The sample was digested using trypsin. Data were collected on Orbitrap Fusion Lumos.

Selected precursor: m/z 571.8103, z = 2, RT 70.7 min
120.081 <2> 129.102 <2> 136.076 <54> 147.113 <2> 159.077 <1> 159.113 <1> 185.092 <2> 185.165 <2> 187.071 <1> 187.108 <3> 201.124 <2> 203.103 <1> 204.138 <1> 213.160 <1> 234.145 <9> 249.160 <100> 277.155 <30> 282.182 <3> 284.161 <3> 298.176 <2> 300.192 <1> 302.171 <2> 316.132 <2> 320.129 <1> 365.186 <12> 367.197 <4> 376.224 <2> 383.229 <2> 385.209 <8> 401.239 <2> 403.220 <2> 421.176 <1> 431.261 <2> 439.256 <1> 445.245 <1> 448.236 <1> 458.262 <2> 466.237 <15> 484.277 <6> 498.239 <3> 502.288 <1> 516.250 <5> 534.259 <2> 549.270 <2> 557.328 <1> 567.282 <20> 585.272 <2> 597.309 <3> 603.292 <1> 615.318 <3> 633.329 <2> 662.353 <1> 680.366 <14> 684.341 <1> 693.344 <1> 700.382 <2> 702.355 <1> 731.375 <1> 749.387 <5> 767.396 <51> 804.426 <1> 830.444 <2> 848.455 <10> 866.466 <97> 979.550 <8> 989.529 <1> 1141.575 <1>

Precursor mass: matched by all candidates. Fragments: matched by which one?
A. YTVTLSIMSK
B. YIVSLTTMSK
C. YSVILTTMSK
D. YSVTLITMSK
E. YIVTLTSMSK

(B)
Number of matched b and y ions: 4 for A, 11 for B, 7 for C, 5 for D and 8 for E.

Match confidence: firm, 99%
Identified fragments:
y1-H2O	129.102
imm(Y)	136.076
y1	147.113
int. VS-CO	159.113
int. TT-H2O	185.092
int. IV-CO	185.165
int. VS	187.108
int. SL	201.124
int. TT	203.103
int. IV	213.160
y2	234.145
a2	249.160
b2	277.155
int. IVS-H2O	282.182
int. SLT-H2O	284.161
int. IVS	300.192
int. SLT	302.171
int. TMS	320.129
y3	365.186
b3	376.224
int. VSLT	401.239
int. SLTT	403.220
int. TTMS	421.176
b4-H2O	445.245
y4	466.237
y5-H2O	549.270
y5	567.282
y6-H2O	662.353
y6	680.366
y7-H2O	749.387
y7	767.396
y8-H2O	848.455
y8	866.466
y9	979.550